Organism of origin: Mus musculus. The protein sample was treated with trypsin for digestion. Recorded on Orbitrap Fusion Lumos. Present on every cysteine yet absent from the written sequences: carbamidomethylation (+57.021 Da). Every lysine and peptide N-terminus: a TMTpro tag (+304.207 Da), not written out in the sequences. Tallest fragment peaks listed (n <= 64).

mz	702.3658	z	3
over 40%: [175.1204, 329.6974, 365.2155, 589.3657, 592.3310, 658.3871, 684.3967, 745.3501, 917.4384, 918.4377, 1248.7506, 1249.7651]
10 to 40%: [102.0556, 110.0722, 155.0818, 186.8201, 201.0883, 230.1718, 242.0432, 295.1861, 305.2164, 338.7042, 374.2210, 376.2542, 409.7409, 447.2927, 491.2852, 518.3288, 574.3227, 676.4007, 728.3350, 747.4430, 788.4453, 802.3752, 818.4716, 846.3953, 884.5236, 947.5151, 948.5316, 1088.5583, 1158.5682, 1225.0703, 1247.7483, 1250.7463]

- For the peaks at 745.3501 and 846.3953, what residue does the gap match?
  For a gap of 101.0452, the match is threonine (T), with residue mass 101.0477.

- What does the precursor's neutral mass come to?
  The value is 2104.076 Da, the product of (m/z − 1.00728) and 3.

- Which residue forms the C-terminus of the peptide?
  The residue is arginine (R).

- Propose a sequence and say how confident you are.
  AAAASAAEAGIATPGTEGER
Reliability: firm
Not ruled out: -

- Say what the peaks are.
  {"102.0556": "immonium E", "175.1204": "y1", "305.2164": "intact tag", "376.2542": "b1", "447.2927": "b2", "518.3288": "b3", "589.3657": "b4", "658.3871": "b5-H2O", "676.4007": "b5", "728.3350": "y7-NH3", "745.3501": "y7", "747.4430": "b6", "818.4716": "b7", "846.3953": "y8", "917.4384": "y9", "918.4377": "y9 isotope", "947.5151": "b8", "1158.5682": "y12"}

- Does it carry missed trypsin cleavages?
  Count: 0.

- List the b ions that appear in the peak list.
  b1, b2, b3, b4, b5, b6, b7 and b8.

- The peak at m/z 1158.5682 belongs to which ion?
  The ion observed at m/z 1158.5682 is y12. It represents the last 12 residues (AGIATPGTEGER), charge 1+.

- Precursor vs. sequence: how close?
  The calculated m/z equals 702.3646; accordingly, the error equals +1.6 ppm.